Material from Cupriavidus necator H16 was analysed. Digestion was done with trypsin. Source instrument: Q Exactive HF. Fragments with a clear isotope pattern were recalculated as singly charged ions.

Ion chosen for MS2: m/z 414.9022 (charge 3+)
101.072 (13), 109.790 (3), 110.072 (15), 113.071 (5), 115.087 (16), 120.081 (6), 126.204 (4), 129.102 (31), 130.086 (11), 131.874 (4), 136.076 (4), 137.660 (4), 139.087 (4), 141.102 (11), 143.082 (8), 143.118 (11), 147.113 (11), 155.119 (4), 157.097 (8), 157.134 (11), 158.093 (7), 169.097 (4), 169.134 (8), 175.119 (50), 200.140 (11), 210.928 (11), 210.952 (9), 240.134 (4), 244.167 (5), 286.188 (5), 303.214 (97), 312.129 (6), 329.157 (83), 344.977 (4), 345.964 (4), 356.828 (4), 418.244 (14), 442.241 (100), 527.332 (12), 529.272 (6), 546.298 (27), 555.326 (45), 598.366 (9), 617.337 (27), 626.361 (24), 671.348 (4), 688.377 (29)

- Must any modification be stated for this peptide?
  Modifications to report: none.

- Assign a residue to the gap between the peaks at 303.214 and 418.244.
  That is a gap of 115.030, so it matches aspartate (D) (residue mass 115.027).

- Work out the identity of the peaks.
  442.241 [b4], 303.214 [y2], 329.157 [b3], 175.119 [y1], 555.326 [b5], 688.377 [y6], 617.337 [y5], 546.298 [y4], 626.361 [b6], 115.087 [int(AA-CO)], 418.244 [y3], 101.072 [Imm-Q], 527.332 [a5], 598.366 [a6], 143.082 [int(AA)], 158.093 [y1-NH3], 529.272 [y4-NH3], 312.129 [b3-NH3], 286.188 [y2-NH3], 671.348 [y6-NH3]

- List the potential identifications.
  #1 RGDLLAAQDKR - 99%

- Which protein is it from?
  Ancillary SecYEG translocon subunit (H16_A2362, Q0K964), residues 165 to 175.

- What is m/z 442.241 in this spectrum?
  mz=442.241; ion=b4; description=the first 4 residues (RGDL), charge 1+